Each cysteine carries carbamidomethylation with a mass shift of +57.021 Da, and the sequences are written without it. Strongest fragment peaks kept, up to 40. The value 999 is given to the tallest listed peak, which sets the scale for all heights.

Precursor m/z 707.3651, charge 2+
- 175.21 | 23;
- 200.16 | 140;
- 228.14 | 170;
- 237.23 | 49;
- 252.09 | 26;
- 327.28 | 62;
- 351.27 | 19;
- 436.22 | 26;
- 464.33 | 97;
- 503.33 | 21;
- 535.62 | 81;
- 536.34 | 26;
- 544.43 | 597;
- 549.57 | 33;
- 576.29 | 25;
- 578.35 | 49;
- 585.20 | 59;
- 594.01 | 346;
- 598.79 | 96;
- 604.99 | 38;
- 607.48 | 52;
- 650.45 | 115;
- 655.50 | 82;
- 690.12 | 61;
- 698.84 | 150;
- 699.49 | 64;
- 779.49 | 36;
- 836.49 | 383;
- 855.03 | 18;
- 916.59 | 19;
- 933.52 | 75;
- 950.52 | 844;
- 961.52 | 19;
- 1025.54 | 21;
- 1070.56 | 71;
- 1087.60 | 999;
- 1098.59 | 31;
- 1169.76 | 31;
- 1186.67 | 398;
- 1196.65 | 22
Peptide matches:
  NIVHNGEFNTIR 99%
Formula: C61H96N20O19
Error: -0.3 ppm
Matched intensity: 85%
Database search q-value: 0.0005
Stretches of unproven order: N1-I2, T10-I11
Peak identities: {"175.21": "y1+", "200.16": "a2+", "228.14": "b2+", "327.28": "b3+", "436.22": "a4+", "464.33": "b4+", "503.33": "y4+", "535.62": "y9-H2O++", "544.43": "y9++", "578.35": "b5+", "594.01": "y10++", "607.48": "a6+", "650.45": "y5+", "779.49": "y6+", "836.49": "y7+", "933.52": "y8-NH3+", "950.52": "y8+", "1025.54": "b9+", "1070.56": "y9-NH3+", "1087.60": "y9+", "1098.59": "a10+", "1169.76": "y10-NH3+", "1186.67": "y10+"}

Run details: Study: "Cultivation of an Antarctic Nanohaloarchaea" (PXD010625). The study cultivates the Antarctic nanohaloarchaeon Candidatus Nanohaloarchaeum antarcticus and shows it depends on the haloarchaeal host Halorubrum lacusprofundi. Proteomics of an enrichment co-culture rich in the nanohaloarchaeon assessed its metabolic pathways and the very large SPEARE protein. Protein from one culture was separated by gel electrophoresis into molecular-weight slices, and each slice was analysed. Recorded for this sample: run type: fraction series; organism: Candidatus Nanohaloarchaeum antarcticus with Halorubrum lacusprofundi (enrichment co-culture); material: cells (whole cell protein extract); extract: SDS-PAGE gel slice, in-gel trypsin digest; fraction: gel slice 175-315 kDa. The proteins were cleaved with trypsin. The mass spectrometer was Orbitrap Fusion Lumos. Fragments were measured at unit resolution, so match them within 0.5 m/z.